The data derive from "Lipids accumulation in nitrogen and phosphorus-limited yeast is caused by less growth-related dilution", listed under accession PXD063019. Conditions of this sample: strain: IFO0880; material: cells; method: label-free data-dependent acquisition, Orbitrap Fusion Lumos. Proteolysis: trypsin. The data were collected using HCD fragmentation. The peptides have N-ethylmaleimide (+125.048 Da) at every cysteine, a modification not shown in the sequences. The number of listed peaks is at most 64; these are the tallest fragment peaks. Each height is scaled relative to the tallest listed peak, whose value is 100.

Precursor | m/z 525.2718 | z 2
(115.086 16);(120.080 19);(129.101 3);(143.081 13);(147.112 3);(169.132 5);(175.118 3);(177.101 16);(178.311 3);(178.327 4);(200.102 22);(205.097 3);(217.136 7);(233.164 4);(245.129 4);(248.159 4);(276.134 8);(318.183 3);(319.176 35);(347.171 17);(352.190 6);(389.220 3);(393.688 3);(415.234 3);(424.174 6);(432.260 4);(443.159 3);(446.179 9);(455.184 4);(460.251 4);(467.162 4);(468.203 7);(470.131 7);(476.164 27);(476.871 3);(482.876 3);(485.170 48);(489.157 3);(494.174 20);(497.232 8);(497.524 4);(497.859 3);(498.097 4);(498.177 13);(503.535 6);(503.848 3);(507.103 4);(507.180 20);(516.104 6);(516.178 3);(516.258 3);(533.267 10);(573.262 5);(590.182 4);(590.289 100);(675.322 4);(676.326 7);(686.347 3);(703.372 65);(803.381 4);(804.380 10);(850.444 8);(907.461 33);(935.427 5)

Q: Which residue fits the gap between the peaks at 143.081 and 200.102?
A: gap=57.021; residue=glycine (G); residue mass=57.021

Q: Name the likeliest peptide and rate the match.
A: AAGFIGGNNTK
Match probability: 99%

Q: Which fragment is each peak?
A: 115.086 a2, 120.080 imm(F), 129.101 y1-18, 143.081 b2, 147.112 y1, 177.101 int. GF-28, 200.102 b3, 205.097 int. GF, 248.159 y2, 276.134 int. AGF, 318.183 int. GFI, 319.176 a4, 347.171 b4, 352.190 y7^2, 389.220 int. AGFI, 432.260 a5, 460.251 b5, 533.267 y5, 573.262 y6-17, 590.289 y6, 686.347 y7-17, 703.372 y7, 850.444 y8, 907.461 y9